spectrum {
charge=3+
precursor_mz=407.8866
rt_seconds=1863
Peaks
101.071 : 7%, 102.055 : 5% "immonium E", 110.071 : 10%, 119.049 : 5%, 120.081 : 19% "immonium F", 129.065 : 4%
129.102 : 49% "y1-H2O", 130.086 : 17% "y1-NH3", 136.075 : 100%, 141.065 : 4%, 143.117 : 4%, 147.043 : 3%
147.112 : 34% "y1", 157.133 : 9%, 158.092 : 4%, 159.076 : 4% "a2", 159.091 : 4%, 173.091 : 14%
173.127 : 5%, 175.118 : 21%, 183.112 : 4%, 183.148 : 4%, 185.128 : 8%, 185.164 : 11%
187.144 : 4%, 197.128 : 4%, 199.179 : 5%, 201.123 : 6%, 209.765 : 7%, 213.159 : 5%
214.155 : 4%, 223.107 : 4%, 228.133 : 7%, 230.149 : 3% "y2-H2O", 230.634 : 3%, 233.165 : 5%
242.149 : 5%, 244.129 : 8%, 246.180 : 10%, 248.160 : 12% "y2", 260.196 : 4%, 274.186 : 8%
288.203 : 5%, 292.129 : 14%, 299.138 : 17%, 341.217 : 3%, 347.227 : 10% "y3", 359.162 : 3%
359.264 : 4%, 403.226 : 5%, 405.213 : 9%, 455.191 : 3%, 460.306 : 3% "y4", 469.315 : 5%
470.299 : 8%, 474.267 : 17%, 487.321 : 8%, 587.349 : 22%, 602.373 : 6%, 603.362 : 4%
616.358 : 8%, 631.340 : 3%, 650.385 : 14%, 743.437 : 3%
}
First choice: GEKDFNALVTK
Probability correct: 0.90
Elemental formula: C54H88N14O18
Calculated mass: 1220.6401 Da
Mass error: -1.7 ppm
Matched intensity: 25%
Order taken from the database: G1-A7
Likely also present: AGVLAEVR [z=2] - b2 = 129.065; y1 = 175.118; b3 = 228.133; y2 = 274.186; b4 = 341.217; y4 = 474.267; y5 = 587.349; y7 = 743.437

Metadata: Cleavage enzyme: trypsin. Instrument = Q Exactive HF.